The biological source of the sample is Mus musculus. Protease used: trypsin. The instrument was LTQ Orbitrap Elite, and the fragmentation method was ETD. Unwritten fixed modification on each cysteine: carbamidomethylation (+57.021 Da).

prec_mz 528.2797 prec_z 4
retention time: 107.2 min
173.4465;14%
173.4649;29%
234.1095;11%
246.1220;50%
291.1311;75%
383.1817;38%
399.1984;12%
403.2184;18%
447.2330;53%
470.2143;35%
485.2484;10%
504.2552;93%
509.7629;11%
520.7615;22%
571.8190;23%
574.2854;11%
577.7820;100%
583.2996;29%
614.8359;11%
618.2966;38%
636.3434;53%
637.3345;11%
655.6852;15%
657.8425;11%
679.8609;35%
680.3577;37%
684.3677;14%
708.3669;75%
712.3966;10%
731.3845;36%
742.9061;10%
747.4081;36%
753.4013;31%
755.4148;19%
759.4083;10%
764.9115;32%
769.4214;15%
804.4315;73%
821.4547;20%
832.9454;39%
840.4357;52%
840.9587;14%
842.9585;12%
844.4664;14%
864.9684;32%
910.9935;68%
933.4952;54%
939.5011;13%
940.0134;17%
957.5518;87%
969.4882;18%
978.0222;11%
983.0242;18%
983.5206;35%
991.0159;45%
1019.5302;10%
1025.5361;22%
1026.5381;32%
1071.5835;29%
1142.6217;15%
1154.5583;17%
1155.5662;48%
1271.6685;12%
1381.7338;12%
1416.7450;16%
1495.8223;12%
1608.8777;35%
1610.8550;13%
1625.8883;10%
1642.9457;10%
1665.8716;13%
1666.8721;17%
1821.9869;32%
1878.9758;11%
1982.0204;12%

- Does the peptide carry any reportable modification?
  None.

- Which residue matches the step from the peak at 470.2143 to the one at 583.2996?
  The two peaks differ by 113.0853; this matches leucine or isoleucine (L/I), residue mass 113.0841.

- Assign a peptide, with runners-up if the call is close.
  1. ESGRGNLLINAESGLLSHDK - almost certain

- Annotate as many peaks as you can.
  y3 399.20 | y6 712.40 | y7 769.42 | z2 246.12 | z3 383.18 | z4 470.21 | z5 583.30 | z7 753.40 | z8 840.44 | z9 969.49 | z9(2+) 485.25 | z10(2+) 520.76 | z11 1154.56 | z11(2+) 577.78 | z14(2+) 747.41 | z15(2+) 804.43 | z16(2+) 832.95 | z17(2+) 910.99 | z18(2+) 939.50 | z19(2+) 983.02 | z19(3+) 655.69 | c2 234.11 | c3 291.13 | c4 447.23 | c5 504.26 | c6 618.30 | c7 731.38 | c8 844.47 | c9 957.55 | c10 1071.58 | c11 1142.62 | c11(2+) 571.82 | c12 1271.67 | c12(2+) 636.34 | c13(2+) 679.86 | c14(2+) 708.37 | c15(2+) 764.91 | c16(2+) 821.45 | c17(2+) 864.97 | c18(2+) 933.50 | c19(2+) 991.02 | z11+H 1155.57 | z13+H 1381.73 | z17+H 1821.99 | c13(2+) 13C 680.36 | z19(2+) 13C 983.52